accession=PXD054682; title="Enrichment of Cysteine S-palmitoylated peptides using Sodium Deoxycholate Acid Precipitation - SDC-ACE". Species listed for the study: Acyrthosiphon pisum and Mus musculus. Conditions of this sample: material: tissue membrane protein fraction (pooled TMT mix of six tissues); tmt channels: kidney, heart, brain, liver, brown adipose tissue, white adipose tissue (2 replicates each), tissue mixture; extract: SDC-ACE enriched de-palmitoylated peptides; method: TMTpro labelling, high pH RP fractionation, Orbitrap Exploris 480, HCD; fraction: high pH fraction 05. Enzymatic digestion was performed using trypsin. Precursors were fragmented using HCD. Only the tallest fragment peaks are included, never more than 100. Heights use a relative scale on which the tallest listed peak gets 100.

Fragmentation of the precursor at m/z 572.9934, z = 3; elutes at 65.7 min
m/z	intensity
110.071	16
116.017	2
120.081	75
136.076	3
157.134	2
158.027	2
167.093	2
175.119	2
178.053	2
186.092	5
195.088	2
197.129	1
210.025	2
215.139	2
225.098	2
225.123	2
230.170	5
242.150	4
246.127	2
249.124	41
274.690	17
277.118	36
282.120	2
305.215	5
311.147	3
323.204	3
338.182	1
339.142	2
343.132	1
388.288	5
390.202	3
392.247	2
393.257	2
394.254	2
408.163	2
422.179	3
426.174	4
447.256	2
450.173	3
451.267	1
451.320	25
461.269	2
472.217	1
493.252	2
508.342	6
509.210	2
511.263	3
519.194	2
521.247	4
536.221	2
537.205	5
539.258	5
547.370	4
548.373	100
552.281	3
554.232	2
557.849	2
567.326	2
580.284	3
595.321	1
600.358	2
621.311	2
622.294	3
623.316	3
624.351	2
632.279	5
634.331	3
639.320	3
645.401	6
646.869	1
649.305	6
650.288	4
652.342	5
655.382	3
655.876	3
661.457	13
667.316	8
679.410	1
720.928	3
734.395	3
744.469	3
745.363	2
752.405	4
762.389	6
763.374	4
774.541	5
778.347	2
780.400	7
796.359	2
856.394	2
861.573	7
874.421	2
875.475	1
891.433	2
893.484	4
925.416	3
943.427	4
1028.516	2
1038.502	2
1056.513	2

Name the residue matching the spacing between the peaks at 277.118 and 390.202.
That is a gap of 113.084, so it matches leucine or isoleucine (L/I) (residue mass 113.084).

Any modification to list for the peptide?
Affirmative: a TMTpro tag on K13.

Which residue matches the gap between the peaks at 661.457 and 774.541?
A gap of 113.084 fits leucine or isoleucine (L/I), residue mass 113.084.

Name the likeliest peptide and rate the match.
FELQGSGHSLLPK(tmtpro)
Confidence: confident
Other candidates: none close

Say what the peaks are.
y1 at 451.320; y2 at 548.373; y2^2+ at 274.690; y3 at 661.457; y4 at 774.541; y5 at 861.573; y9^2+ at 600.358; y11^2+ at 720.928; b2 at 277.118; b3 at 390.202; b8 at 856.394; b9 at 943.427; b9^2+ at 472.217; b10 at 1056.513; y10-H2O^2+ at 655.382; y10-NH3^2+ at 655.876; b9-H2O at 925.416; b10-H2O at 1038.502; a2 at 249.124; a10 at 1028.516; int GH-CO at 167.093; int GH at 195.088; int HS at 225.098; int LQ at 242.150; int SGH at 282.120; int HSL at 338.182; int GSGH at 339.142; int HSLL at 451.267; H immonium at 110.071; F immonium at 120.081; tag ion at 305.215

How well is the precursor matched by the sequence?
The error is +3.1 ppm, given a calculated m/z of 572.9916.

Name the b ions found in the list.
b2, b3, b8, b9 and b10.

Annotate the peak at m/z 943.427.
m/z: 943.427 | Ion: b9 | Description: the first 9 residues (FELQGSGHS), charge 1+